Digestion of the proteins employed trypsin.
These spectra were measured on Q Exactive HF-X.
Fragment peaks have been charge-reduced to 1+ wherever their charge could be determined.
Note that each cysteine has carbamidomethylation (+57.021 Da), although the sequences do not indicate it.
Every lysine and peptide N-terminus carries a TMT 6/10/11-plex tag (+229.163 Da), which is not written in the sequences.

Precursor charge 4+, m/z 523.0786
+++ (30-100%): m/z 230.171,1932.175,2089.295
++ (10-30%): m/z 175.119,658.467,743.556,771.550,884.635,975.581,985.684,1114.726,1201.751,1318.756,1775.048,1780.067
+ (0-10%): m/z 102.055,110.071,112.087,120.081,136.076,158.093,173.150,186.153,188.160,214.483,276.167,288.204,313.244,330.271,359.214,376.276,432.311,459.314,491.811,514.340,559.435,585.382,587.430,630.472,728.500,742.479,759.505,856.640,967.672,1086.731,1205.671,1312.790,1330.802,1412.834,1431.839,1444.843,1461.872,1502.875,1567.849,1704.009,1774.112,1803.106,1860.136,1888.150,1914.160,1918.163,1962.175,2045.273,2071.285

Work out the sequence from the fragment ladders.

Taking the precursor at m/z 523.0786 with its charge of 4+, we get a neutral mass of 2088.285 Da.

y series, reading in from the C-terminus, initial value water plus a proton (19.018):
y1 175.119: +156.101 = R
y2 288.204: +113.085 = L/I
y4 759.505: +471.301 = a gap that could be K(+229.16) + N
y6 975.581: +216.076 = a gap that could be D + T, or E + S
y8 1205.671: +230.090 = a gap that could be E + T, or M + V
y9 1318.756: +113.085 = L/I
y10 1431.839: +113.083 = L/I
y11 1502.875: +71.036 = A
Final y -> MH+: 586.42 = K(+229.16) with the terminal +229.16

b ions, from the N-terminus, starting at a proton (1.007):
b1 587.430: +586.423 = K(+229.16) with the terminal +229.16
b2 658.467: +71.037 = A
b3 771.550: +113.083 = L/I
b4 884.635: +113.085 = L/I
b5 985.684: +101.049 = T
b6 1114.726: +129.042 = E
b7 1201.751: +87.025 = S
b8 1330.802: +129.051 = E
b9 1444.843: +114.041 = N
MH+ minus water minus the last b ion: 626.44 = a gap of unknown composition

Joining the ladders at b 1444.843 and y 288.204: 357.25 = K(+229.16)

The sequence assigned to this spectrum is KAILTESENKLR, and its computed mass is 2088.288 Da. Caveat: nothing in these steps tells L from I.

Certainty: almost certain, 99%
Fragment ions: 2089.295 p, 230.171 cleaved tag, 175.119 y1, 771.550 b3, 658.467 b2, 884.635 b4, 1318.756 y9, 975.581 y6, 1114.726 b6, 743.556 a3, 1201.751 b7, 985.684 b5, 630.472 a2, 559.435 a1, 587.430 b1, 1205.671 y8, 759.505 y4, 102.055 imm E, 1502.875 y11, 288.204 y2, 1330.802 b8, 158.093 y1-NH3, 1086.731 a6, 856.640 a4, 742.479 y4-NH3, 112.087 imm R-NH3, 1444.843 b9, 967.672 b5-H2O, 1431.839 y10, 1312.790 b8-H2O